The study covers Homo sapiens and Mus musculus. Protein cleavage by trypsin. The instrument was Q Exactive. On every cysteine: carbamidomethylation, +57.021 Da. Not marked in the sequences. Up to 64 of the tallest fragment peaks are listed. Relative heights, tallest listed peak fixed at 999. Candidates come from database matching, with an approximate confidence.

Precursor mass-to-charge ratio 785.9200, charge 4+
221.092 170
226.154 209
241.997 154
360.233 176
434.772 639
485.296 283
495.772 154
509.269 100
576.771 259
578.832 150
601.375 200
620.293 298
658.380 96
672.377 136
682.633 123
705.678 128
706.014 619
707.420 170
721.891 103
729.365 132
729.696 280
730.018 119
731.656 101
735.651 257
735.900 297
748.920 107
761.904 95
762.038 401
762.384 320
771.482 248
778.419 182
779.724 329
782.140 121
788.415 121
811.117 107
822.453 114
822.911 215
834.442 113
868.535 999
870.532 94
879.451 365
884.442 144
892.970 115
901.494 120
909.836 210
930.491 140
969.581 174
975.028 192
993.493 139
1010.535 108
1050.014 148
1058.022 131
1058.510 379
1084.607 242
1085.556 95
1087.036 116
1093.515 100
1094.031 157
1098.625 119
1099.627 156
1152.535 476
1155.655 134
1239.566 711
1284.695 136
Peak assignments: y3 (360.233), y8 2+ (434.772), y9 2+ (485.296), int. PDPKA (509.269), y5 (601.375), y14 2+ (748.920), y7 (771.482), y22 3+ (778.419), y15 2+ (822.453), b16 2+ (822.911), y24 3+ (834.442), y8 (868.535), b17 2+ (879.451), y17-NH3 2+ (892.970), y17 2+ (901.494), y9 (969.581), y18 2+ (975.028), b19 2+ (993.493), y19 2+ (1010.535), y10 (1084.607), y11 (1155.655), y12 (1284.695)
First choice: SDPDPKAPANKAFTGFIVEADTPGIQIGRK
Probability: 0.90
Modifications: none
Formula: C140H222N38O44
Monoisotopic mass: 3139.6302 Da
Protein match: Medium-chain specific acyl-CoA dehydrogenase, mitochondrial (ACADM, P11310)
Observed mass: 3139.651 Da